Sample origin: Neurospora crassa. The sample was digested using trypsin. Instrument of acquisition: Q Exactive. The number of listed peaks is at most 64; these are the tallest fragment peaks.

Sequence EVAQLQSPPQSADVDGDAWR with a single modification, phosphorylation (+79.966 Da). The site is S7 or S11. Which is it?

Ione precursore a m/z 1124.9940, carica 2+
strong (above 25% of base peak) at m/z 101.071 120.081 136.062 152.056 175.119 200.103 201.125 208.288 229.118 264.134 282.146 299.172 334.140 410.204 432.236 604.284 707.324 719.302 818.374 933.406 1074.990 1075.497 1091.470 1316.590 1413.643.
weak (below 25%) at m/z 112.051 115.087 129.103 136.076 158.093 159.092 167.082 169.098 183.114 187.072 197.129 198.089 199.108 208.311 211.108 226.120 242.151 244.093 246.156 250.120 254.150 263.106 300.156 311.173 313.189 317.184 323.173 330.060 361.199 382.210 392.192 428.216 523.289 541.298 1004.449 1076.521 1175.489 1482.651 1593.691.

S7 carries the modification: EVAQLQS(ph)PPQSADVDGDAWR. S7 accounts for y13²⁺ at 707.324, y10 at 1091.470 and y13 at 1413.643, which S11 cannot do.

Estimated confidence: 0.99
What each peak is:
m/z 101.071: immonium Q
m/z 158.093: y1-NH3
m/z 159.092: immonium W
m/z 175.119: y1
m/z 187.072: AD internal
m/z 200.103: AQ internal
m/z 201.125: a2
m/z 211.108: b2-H2O
m/z 226.120: PQ internal
m/z 229.118: b2
m/z 242.151: QL internal
m/z 244.093: GDA internal
m/z 282.146: b3-H2O
m/z 299.172: VAQ internal
m/z 300.156: b3
m/z 313.189: AQL internal
m/z 323.173: PPQ internal
m/z 361.199: y2
m/z 410.204: b4-H2O
m/z 428.216: b4
m/z 432.236: y3
m/z 523.289: b5-H2O
m/z 541.298: b5
m/z 604.284: y5
m/z 707.324: y13²⁺
m/z 818.374: y7
m/z 933.406: b8
m/z 1004.449: y9
m/z 1091.470: y10
m/z 1316.590: b12
m/z 1413.643: y13
m/z 1482.651: y14-H3PO4